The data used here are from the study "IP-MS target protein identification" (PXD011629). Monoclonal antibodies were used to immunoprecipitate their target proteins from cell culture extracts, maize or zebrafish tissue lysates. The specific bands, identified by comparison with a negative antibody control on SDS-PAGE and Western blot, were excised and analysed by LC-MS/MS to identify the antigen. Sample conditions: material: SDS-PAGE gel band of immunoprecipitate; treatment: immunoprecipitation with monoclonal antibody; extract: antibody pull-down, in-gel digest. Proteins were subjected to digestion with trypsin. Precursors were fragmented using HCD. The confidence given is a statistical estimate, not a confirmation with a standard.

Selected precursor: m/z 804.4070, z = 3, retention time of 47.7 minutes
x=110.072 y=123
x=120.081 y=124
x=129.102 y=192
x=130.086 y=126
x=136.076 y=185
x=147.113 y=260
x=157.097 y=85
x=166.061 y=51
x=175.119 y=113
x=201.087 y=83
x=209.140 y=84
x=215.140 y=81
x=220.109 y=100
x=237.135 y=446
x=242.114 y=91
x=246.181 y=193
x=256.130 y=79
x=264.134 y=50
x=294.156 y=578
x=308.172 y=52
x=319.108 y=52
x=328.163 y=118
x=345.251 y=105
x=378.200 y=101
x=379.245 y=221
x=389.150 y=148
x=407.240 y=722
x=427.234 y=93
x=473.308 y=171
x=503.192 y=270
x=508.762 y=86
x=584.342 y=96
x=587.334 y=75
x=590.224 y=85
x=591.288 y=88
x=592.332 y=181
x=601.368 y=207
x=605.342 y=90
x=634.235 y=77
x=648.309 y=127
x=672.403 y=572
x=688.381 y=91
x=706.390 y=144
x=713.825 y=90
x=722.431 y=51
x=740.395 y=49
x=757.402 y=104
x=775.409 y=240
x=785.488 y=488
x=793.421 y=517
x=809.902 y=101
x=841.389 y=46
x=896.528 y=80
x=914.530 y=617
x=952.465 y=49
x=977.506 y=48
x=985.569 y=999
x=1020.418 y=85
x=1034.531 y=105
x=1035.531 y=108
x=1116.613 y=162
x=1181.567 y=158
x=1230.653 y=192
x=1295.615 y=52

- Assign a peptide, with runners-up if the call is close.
  1. VHGLPTTSPSGM[Oxidation]NMAELAQQVVK (secure)

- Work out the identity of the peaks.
  110.072: immonium H, 129.102: y1-H2O+, 130.086: y1-NH3+, 147.113: y1+, 201.087: internal AE, 209.140: a2+, 237.135: b2+, 242.114: internal PSG, 246.181: y2+, 294.156: b3+, 308.172: internal HGL, 319.108: internal GM[Oxidation]N, 328.163: internal AQQ, 345.251: y3+, 379.245: a4+, 389.150: internal PSGM[Oxidation], 407.240: b4+, 427.234: internal AQQV, 473.308: y4+, 503.192: internal PSGM[Oxidation]N, 508.762: b11-H2O++, 584.342: y5-NH3+, 587.334: b6-H2O+, 591.288: b12++, 601.368: y5+, 605.342: b6+, 634.235: internal PSGM[Oxidation]NM, 648.309: b13++, 672.403: y6+, 688.381: b7-H2O+, 706.390: b7+, 713.825: b14++, 775.409: b8-H2O+, 785.488: y7+, 793.421: b8+, 809.902: y15++, 896.528: y8-H2O+, 914.530: y8+, 977.506: b10+, 985.569: y9+, 1034.531: b11+, 1035.531: b11+ isotope, 1116.613: y10+, 1181.567: b12+, 1230.653: y11+, 1295.615: b13+